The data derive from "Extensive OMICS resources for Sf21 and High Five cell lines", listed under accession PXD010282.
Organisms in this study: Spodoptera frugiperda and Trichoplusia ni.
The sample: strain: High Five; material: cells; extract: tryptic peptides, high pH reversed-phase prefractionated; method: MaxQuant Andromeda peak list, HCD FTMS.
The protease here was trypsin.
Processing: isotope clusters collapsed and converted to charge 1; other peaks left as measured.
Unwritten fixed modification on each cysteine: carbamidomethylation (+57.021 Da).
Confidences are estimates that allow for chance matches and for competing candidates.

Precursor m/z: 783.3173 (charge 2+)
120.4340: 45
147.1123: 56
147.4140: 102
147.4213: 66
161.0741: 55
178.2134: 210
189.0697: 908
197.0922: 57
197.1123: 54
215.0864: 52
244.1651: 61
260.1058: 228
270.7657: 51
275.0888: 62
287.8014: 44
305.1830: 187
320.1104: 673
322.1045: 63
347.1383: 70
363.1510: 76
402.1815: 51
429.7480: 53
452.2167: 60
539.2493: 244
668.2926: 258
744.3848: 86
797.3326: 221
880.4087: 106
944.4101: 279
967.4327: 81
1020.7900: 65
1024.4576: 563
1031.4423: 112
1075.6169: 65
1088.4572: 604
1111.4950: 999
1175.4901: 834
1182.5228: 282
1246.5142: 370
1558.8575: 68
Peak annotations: 147.1123 y1 +K | 305.1830 y3 +SA | 452.2167 y4 +M[+15.9949] | 539.2493 y5 +S | 668.2926 y6 +E | 797.3326 y7 +E | 944.4101 y8 +F | 1031.4423 y9 +S | 1088.4572 y10 +G | 1175.4901 y11 +S | 1246.5142 y12 +A | 189.0697 b2 +MG | 320.1104 b3 +M | 880.4087 y8-CH4SO | 967.4327 y9-CH4SO | 1024.4576 y10-CH4SO | 1111.4950 y11-CH4SO | 1182.5228 y12-CH4SO | 161.0741 a2 | 260.1058 int(GMA) | 322.1045 int(SM[+15.9949]S) | 347.1383 int(GMAS)
Interpretation: MGMASGSFEESM[+15.9949]SAK 0.99
Formula: C62H100N16O25S3; Monoisotopic mass: 1564.6208 Da; Error: -0.5 ppm; Explained intensity: 85%; Backbone bonds with an ion: 12 of 14; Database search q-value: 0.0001; Organism: Trichoplusia ni